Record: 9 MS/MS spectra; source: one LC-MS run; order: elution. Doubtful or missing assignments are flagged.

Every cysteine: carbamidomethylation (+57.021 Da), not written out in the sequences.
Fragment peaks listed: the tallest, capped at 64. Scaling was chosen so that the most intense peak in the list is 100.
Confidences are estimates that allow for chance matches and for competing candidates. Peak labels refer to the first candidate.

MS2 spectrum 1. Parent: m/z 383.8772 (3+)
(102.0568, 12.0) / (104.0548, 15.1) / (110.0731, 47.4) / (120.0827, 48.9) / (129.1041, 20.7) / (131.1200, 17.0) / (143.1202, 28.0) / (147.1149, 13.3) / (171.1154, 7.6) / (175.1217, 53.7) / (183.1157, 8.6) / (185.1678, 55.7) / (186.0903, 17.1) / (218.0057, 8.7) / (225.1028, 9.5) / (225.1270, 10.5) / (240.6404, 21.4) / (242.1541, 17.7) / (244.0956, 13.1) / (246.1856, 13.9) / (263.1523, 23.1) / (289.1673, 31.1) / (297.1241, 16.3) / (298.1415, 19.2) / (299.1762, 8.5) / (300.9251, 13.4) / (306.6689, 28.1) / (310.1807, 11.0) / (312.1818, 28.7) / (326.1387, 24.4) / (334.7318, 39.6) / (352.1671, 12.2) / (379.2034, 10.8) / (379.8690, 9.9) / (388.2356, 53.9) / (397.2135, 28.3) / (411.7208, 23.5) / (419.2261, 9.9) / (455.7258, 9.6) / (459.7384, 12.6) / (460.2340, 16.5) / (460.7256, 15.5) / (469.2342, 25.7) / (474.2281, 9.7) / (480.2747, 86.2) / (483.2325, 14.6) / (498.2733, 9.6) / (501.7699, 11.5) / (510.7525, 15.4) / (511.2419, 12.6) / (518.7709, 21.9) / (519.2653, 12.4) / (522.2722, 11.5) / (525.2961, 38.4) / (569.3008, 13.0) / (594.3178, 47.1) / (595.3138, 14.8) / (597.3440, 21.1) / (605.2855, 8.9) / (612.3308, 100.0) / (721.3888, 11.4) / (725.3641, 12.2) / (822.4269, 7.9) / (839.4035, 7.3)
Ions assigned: {"imm(E)": 102.0568, "imm(H)": 110.0731, "y1": 175.1217, "a2": 185.1678, "int(SH)": 225.1028, "y4 2+": 263.1523, "y2": 289.1673, "y5 2+": 306.6689, "b3": 310.1807, "int(VN(-17.03)E)": 326.1387, "y3": 388.2356, "y7-H2O 2+": 411.7208, "y8-H2O 2+": 460.2340, "y8-NH3 2+": 460.7256, "y8 2+": 469.2342, "y9 2+": 518.7709, "y4": 525.2961, "y5-H2O": 594.3178, "y5": 612.3308, "y7-H2O": 822.4269}
Peptide call: IVN(-17.03)EVSHVNR (moderate)

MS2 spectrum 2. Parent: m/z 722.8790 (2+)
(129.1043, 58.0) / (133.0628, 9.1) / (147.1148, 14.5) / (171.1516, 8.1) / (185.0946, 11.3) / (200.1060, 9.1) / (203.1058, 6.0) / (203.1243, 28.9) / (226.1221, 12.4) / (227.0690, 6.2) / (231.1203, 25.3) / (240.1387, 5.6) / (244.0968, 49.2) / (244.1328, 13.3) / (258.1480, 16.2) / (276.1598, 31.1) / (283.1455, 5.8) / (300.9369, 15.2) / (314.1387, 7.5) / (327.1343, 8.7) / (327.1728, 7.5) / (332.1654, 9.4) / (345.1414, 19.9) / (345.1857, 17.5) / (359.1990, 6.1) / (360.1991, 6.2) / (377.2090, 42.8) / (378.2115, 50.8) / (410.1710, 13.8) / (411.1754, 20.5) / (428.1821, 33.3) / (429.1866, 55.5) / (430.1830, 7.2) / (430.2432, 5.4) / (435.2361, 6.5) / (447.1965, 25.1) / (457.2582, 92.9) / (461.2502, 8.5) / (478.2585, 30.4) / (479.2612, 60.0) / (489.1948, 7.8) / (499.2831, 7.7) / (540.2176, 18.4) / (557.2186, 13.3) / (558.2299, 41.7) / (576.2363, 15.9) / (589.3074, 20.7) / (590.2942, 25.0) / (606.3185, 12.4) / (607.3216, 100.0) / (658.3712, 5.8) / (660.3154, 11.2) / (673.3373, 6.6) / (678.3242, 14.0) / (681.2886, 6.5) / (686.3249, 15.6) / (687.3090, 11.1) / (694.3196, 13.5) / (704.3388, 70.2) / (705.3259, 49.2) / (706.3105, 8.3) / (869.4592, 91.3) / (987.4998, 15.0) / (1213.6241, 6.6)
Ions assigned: {"a2": 203.1243, "b2": 231.1203, "int(PQG)": 283.1455, "int(TDP)": 314.1387, "b3": 332.1654, "y3": 360.1991, "b7-H2O 2+": 377.2090, "b4-H2O": 429.1866, "y8 2+": 435.2361, "b4": 447.1965, "y4": 457.2582, "y9 2+": 499.2831, "y11 2+": 607.3216, "y6": 673.3373, "y8": 869.4592, "b9": 987.4998, "y11": 1213.6241}
Peptide call: MVTDKPVTDPQGR isolated at M+1 (very strong)
Theoretical neutral mass: 1442.7188 Da
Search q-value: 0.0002
From protein: Gluconokinase (gntK, A0A7Z8CZ53)
Protein's organism: Carnobacterium divergens
Residues whose order the peaks leave open: M1-V2, P6-V7, T8-D9, Q11-R13

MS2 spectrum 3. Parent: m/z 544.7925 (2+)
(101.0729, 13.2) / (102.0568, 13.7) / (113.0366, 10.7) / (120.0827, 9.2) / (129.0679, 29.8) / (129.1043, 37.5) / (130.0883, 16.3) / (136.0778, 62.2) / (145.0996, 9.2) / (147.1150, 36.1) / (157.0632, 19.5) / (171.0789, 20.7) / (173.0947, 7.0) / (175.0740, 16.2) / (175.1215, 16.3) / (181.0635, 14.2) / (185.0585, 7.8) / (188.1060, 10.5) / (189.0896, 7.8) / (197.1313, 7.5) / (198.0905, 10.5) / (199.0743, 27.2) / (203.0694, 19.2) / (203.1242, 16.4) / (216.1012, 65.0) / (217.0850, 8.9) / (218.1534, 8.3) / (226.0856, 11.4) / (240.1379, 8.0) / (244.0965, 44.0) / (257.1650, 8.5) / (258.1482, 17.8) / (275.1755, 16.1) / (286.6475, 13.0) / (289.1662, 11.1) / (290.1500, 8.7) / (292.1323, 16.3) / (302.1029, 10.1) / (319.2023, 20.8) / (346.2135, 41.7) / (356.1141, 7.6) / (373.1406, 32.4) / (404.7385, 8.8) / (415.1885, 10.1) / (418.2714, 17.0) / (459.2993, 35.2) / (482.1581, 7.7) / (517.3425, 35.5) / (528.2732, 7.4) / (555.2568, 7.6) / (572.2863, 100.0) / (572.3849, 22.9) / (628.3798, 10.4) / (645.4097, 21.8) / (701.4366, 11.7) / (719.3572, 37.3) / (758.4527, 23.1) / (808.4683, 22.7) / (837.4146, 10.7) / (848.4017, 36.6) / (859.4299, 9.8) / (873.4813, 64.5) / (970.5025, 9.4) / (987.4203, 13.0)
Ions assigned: {"imm(Q)": 101.0729, "imm(E)": 102.0568, "y1-H2O": 129.1043, "y1-NH3": 130.0883, "y1": 147.1150, "a2": 188.1060, "b2-H2O": 198.0905, "b2-NH3": 199.0743, "b2": 216.1012, "y2-H2O": 257.1650, "y2-NH3": 258.1482, "y2": 275.1755, "int(N(+0.98)GE)": 302.1029, "y3": 346.2135, "int(N(+0.98)GEI)": 415.1885, "y4": 459.2993, "y5": 572.3849, "y6": 701.4366, "y7": 758.4527, "y8": 873.4813, "y9-NH3": 970.5025}
Peptide call: TNN(+0.98)GEILAQK (very strong)
Theoretical neutral mass: 1087.5510 Da
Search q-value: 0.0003
From protein: Cof-type HAD-IIB family hydrolase (CKN69_10775, A0A7Z8CZ83)
Protein's organism: Carnobacterium divergens
Residues whose order the peaks leave open: T1-N2

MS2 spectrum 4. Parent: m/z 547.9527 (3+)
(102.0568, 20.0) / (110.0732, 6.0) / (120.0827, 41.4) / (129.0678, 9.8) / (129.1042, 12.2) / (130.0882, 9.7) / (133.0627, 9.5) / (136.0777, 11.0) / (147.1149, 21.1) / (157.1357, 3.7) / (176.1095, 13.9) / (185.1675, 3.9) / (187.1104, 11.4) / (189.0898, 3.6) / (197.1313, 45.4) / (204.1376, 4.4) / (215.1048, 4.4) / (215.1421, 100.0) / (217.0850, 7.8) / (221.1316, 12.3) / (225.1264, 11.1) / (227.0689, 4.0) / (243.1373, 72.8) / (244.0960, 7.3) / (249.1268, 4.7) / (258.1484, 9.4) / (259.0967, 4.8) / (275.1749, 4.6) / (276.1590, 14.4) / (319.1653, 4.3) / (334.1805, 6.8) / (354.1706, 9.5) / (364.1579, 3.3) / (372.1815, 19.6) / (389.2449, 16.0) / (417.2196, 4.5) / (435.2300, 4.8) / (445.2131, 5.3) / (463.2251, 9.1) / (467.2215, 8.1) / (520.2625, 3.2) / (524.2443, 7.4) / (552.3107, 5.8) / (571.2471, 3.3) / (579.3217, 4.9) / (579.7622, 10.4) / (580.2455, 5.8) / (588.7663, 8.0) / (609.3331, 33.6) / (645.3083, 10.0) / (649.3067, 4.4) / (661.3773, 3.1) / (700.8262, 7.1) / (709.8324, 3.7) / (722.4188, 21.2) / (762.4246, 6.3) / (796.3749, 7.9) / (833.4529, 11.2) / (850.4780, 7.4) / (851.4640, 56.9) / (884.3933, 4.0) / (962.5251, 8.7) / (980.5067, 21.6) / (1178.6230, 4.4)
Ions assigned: {"imm(E)": 102.0568, "imm(H)": 110.0732, "imm(F)": 120.0827, "y1-H2O": 129.1042, "y1-NH3": 130.0882, "imm(Y)": 136.0777, "y1": 147.1149, "a2": 221.1316, "b2": 249.1268, "b3": 364.1579, "a4": 435.2300, "b4-H2O": 445.2131, "b4": 463.2251, "y5": 661.3773, "y6": 762.4246, "y10": 1178.6230}
Peptide call: FTDVSESLTYHTIK isolated at M+1 (strong)
Theoretical neutral mass: 1639.8094 Da
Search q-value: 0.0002
From protein: ABC transporter ATP-binding protein/permease (MX635_11705, A0AAW8RHD1)
Protein's organism: Carnobacterium divergens
Residues whose order the peaks leave open: F1-T2, S5-L8, Y10-I13

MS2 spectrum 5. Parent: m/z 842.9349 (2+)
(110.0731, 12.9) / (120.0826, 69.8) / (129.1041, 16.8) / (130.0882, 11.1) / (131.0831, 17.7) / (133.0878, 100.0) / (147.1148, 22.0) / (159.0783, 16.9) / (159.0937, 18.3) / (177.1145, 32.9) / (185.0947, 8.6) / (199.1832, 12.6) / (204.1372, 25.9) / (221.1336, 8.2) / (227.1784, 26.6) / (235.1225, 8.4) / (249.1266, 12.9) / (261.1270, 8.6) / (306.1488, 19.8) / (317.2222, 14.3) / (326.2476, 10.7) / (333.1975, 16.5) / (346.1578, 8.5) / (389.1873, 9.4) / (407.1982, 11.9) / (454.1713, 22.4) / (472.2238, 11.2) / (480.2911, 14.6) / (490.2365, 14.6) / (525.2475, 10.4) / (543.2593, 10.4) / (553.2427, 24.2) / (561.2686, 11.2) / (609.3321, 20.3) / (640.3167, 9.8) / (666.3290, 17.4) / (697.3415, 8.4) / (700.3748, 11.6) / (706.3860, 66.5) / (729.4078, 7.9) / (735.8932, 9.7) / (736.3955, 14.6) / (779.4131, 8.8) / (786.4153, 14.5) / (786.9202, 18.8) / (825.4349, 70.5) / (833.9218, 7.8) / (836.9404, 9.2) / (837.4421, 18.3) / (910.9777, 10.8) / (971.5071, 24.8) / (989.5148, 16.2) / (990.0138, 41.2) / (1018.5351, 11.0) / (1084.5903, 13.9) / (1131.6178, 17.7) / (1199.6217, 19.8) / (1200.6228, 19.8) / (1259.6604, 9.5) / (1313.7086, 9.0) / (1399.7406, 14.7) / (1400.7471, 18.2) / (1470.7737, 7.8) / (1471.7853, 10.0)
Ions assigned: {"imm(H)": 110.0731, "y1-H2O": 129.1041, "y1-NH3": 130.0882, "y1": 147.1148, "imm(W)": 159.0937, "y2": 333.1975, "b4": 454.1713, "a5": 525.2475, "b5": 553.2427, "b6": 666.3290, "b7": 779.4131, "p-NH3 2+": 833.9218, "y8": 1018.5351, "y9": 1131.6178}
Peptide call: NSDHVIINTEDLWK isolated at M+1 (strong)
Theoretical neutral mass: 1682.8264 Da
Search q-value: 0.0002
Residues whose order the peaks leave open: N1-H4, N8-L12

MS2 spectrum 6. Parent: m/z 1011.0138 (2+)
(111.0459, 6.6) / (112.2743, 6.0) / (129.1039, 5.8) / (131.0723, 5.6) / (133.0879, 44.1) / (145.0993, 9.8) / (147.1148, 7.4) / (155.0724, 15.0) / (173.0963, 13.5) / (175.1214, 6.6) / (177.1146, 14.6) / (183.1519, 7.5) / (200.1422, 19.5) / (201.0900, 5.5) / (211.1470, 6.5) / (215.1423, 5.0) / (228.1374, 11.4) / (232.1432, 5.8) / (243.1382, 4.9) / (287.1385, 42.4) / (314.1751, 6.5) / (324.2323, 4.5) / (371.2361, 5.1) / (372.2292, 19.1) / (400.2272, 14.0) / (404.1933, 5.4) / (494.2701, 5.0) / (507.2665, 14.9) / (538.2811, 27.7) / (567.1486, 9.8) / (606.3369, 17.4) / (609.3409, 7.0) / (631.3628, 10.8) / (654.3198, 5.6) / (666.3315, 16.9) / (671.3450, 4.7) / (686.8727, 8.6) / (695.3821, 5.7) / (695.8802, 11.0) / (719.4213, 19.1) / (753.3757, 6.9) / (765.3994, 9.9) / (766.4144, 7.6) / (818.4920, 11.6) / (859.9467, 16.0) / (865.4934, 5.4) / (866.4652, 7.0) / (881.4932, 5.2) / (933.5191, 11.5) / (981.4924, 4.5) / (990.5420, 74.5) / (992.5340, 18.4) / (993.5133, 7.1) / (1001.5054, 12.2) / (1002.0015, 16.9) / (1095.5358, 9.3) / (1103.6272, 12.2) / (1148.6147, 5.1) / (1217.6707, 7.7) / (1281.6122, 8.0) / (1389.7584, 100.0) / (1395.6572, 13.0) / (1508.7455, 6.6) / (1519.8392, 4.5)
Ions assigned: {"a2": 173.0963, "y1": 175.1214, "b2": 201.0900, "y2-NH3": 287.1385, "int(PIL)": 324.2323, "b5-H2O": 494.2701, "y4": 538.2811, "y6": 753.3757, "y14 2+": 859.9467, "y7": 866.4652, "y8": 981.4924, "p-H2O 2+": 1001.5054, "p-NH3 2+": 1002.0015, "y9": 1095.5358, "y10": 1281.6122, "y11": 1395.6572, "y12": 1508.7455}
Peptide call: EATPILNWNDLSQPHER isolated at M+1 (very strong)
Theoretical neutral mass: 2018.9810 Da
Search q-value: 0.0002
Residues whose order the peaks leave open: E1-A2, P4-I5, S12-Q13, P14-E16

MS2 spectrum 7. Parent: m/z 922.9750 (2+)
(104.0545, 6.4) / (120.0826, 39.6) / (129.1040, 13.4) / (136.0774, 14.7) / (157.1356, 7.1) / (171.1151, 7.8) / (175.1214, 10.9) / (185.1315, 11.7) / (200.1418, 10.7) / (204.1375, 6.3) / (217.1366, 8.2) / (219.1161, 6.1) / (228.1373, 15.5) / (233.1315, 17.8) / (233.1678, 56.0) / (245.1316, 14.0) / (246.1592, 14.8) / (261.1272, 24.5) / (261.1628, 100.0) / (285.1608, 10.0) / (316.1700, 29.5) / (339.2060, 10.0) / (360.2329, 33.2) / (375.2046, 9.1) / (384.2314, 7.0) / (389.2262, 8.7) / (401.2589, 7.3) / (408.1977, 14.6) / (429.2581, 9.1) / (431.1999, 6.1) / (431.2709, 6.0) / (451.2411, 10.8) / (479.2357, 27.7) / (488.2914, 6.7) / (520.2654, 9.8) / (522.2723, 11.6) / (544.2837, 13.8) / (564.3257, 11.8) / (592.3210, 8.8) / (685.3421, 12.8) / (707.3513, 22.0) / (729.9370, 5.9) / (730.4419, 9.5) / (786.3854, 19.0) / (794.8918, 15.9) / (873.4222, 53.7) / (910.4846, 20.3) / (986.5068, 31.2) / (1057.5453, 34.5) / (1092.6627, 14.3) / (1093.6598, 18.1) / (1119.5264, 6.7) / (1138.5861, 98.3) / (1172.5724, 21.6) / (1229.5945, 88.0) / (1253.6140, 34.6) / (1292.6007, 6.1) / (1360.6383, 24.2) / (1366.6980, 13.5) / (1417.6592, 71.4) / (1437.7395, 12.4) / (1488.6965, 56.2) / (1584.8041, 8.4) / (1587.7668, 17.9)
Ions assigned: {"imm(M)": 104.0545, "imm(F)": 120.0826, "imm(Y)": 136.0774, "y1": 175.1214, "a2": 233.1315, "b2": 261.1272, "int(PFA)": 316.1700, "b3": 408.1977, "int(PFAI)": 429.2581, "a4": 451.2411, "b4": 479.2357, "int(PFAID)": 544.2837, "a5": 564.3257, "b5": 592.3210, "b6": 707.3513, "b7-H2O": 786.3854, "y7": 910.4846, "y9": 1138.5861, "y10": 1253.6140, "y11": 1366.6980, "y12": 1437.7395, "y13": 1584.8041}
Peptide call: YPFAIDPMPNLYFTR (very strong)
Theoretical neutral mass: 1843.8967 Da
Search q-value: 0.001
From protein: Arginine deiminase (arcA, A0AAW8RAT9)
Protein's organism: Carnobacterium divergens
Residues whose order the peaks leave open: Y1-P2, P7-M8, P9-T14

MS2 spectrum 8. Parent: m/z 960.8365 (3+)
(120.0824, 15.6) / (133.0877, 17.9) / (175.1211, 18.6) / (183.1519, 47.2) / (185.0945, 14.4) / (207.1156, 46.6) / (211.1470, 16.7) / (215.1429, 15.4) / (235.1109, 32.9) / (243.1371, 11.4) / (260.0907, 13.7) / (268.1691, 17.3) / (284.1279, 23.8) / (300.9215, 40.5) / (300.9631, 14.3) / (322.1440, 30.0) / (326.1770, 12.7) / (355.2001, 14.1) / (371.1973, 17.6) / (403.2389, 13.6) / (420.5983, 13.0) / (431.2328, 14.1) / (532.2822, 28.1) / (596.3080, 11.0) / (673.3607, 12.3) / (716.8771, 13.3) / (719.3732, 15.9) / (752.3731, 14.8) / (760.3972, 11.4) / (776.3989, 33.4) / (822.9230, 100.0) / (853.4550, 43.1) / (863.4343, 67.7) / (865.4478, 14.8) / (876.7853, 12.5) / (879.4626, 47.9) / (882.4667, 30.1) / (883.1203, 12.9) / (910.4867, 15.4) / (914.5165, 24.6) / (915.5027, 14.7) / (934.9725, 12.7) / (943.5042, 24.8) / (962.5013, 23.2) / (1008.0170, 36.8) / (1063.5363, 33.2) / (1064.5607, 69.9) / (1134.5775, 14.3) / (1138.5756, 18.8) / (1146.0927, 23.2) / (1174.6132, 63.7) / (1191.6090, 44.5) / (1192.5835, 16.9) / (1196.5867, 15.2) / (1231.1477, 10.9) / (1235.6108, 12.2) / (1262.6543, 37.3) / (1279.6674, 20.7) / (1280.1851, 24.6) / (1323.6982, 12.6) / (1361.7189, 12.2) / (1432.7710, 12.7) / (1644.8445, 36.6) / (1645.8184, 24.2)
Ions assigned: {"imm(F)": 120.0824, "y1": 175.1211, "int(PI-CO)": 183.1519, "int(SP)": 185.0945, "a2": 207.1156, "int(PI)": 211.1470, "int(LE-CO)": 215.1429, "b2": 235.1109, "int(LE)": 243.1371, "int(PIG)": 268.1691, "int(PDA)": 284.1279, "b3": 322.1440, "int(LPD)": 326.1770, "int(SPIG)": 355.2001, "int(LEQ)": 371.1973, "int(PIGY)": 431.2328, "b5": 532.2822, "y12 2+": 596.3080, "int(PIGYLE)": 673.3607, "y15 2+": 716.8771, "y6": 719.3732, "b7": 752.3731, "y7": 776.3989, "y17 2+": 822.9230, "y25 3+": 853.4550, "y8": 863.4343, "b8": 865.4478, "y18 2+": 879.4626, "y26 3+": 882.4667, "y19-NH3 2+": 934.9725, "y19 2+": 943.5042, "y9": 962.5013, "y20 2+": 1008.0170, "y10": 1063.5363, "y21 2+": 1064.5607, "y11": 1134.5775, "y22 2+": 1146.0927, "y23 2+": 1174.6132, "y12": 1191.6090, "y24 2+": 1231.1477, "y13": 1262.6543, "y25 2+": 1279.6674, "y14": 1361.7189, "y15": 1432.7710, "y17": 1644.8445}
Peptide call: SFSPIGYLEQLPDAVAGATVSGGEETKR isolated at M+1 (very strong)
Theoretical neutral mass: 2878.4349 Da
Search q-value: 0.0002
Residues whose order the peaks leave open: S1-F2, P12-D13, G23-K27

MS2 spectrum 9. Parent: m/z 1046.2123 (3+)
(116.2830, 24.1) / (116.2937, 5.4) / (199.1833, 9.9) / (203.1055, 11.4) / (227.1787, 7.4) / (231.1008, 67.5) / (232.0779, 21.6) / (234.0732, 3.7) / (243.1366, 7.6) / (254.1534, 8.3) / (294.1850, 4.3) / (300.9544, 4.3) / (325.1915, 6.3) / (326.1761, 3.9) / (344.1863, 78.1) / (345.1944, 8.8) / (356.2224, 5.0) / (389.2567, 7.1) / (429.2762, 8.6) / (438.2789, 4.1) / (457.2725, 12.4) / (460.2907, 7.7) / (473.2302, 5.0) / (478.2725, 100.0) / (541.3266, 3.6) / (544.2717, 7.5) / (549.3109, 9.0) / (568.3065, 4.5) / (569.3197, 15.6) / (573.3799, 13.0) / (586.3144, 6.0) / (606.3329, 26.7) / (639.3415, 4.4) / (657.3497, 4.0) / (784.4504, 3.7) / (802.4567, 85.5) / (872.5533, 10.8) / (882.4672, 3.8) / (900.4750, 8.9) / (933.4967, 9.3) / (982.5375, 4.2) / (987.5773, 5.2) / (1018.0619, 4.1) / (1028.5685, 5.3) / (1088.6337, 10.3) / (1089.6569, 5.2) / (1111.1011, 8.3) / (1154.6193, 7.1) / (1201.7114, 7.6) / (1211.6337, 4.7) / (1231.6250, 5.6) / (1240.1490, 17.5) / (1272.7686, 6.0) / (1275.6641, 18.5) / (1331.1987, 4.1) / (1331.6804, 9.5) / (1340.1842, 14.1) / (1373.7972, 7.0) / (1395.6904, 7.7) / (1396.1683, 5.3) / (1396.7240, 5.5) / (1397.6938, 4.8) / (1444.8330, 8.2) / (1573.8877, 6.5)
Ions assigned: {"int(LI-CO)": 199.1833, "a2": 203.1055, "int(LI)": 227.1787, "b2": 231.1008, "int(EL)": 243.1366, "b3-H2O": 326.1761, "b3": 344.1863, "int(ELI)": 356.2224, "y3": 389.2567, "a4": 429.2762, "b4": 457.2725, "y4": 460.2907, "b5-H2O": 568.3065, "y5": 573.3799, "b5": 586.3144, "b6-H2O": 639.3415, "b6": 657.3497, "y7": 872.5533, "y17 2+": 982.5375, "y8": 987.5773, "y18 2+": 1018.0619, "y9": 1088.6337, "y20 2+": 1111.1011, "y21 2+": 1154.6193, "y10": 1201.7114, "y22 2+": 1211.6337, "y23-NH3 2+": 1231.6250, "y23 2+": 1240.1490, "y24 2+": 1275.6641, "y25-NH3 2+": 1331.6804, "y25 2+": 1340.1842, "y12": 1373.7972, "y26 2+": 1396.7240, "y13": 1444.8330, "y14": 1573.8877}
Peptide call: TELIEAGNSGEALNYEATALTDWILANKK isolated at M+1 (very strong)
Theoretical neutral mass: 3134.5772 Da
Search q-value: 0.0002
From protein: Oxidoreductase (CKN69_01515, A0A2R7ZYM4)
Protein's organism: Carnobacterium divergens
Residues whose order the peaks leave open: T1-E2, G10-E11, L13-Y15, T18-A19, W23-I24, N27-K29

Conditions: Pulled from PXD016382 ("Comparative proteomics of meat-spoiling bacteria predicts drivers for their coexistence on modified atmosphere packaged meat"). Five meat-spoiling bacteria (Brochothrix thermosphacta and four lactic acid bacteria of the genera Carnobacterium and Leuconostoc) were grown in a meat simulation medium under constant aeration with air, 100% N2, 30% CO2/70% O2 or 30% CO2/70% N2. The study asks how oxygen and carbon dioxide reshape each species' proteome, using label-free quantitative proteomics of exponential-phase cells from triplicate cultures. Sample conditions: material: bacterial cells; medium: meat simulation medium; time: exponential growth phase. Protein cleavage by trypsin. The instrument in this experiment was Q Exactive HF-X; ions were fragmented by HCD.